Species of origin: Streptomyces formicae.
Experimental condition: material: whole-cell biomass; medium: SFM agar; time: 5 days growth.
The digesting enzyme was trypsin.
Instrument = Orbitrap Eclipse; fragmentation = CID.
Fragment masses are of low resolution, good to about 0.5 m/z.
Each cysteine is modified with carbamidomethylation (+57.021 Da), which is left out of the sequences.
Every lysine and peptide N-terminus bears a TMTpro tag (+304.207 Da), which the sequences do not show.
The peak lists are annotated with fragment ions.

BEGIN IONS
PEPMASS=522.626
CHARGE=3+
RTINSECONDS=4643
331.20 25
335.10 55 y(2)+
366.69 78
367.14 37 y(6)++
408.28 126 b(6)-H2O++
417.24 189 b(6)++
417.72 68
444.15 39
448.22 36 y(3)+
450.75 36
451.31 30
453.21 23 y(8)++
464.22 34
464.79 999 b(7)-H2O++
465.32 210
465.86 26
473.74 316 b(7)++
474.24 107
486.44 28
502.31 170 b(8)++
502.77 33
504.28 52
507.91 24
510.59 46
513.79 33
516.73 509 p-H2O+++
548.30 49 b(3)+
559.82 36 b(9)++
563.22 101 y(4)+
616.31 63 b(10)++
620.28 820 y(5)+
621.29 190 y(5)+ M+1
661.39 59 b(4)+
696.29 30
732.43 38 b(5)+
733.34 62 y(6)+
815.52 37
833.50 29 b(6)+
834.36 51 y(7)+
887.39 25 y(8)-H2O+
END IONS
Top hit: TAALATLGDLCR
Estimated probability: 0.99
Could also be: none found
PTMs: only the fixed ones | Calculated monoisotopic mass: 1564.8568 Da | Intensity explained: 81% | Cleavages seen: 8 of 11 | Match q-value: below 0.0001 | Protein: Aminopeptidase N (KY5_1979c, A0A291Q691)